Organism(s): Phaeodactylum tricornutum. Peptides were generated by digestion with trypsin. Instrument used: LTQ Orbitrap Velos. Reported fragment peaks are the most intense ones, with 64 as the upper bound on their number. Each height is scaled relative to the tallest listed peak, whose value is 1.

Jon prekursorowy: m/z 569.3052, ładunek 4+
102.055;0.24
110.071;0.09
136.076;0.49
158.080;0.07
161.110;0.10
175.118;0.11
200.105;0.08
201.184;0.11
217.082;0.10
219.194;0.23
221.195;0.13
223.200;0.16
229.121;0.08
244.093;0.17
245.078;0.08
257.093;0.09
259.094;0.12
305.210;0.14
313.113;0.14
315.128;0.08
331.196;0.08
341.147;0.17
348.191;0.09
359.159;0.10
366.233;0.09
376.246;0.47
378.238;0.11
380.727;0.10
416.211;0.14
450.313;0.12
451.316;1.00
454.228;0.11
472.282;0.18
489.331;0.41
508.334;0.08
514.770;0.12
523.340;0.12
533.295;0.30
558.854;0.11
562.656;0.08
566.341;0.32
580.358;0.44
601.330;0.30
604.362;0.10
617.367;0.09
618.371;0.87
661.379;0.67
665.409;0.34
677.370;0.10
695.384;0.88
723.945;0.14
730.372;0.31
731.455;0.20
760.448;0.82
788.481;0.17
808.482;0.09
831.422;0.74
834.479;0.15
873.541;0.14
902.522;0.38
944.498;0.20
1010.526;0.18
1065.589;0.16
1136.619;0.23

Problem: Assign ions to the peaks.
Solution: 102.055 E immonium; 136.076 Y immonium; 217.082 int(DE-CO); 244.093 int(QD); 245.078 int(DE); 305.210 cleaved tag; 315.128 int(AQD); 348.191 y3(2+); 376.246 b1; 451.316 y1; 489.331 b2; 580.358 y2; 618.371 b3; 677.370 y3-H2O; 695.384 y3; 731.455 b4; 788.481 b5; 902.522 b6; 1010.526 y6; 1065.589 b7; 1136.619 b8

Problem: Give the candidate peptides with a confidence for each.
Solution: (+304.21)-ALELGNYAQDSIDEK(+304.21)
Reliability: confident
Could also be: none close

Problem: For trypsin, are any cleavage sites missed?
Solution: The peptide contains none.

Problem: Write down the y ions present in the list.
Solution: y1, y2, y3 and y6.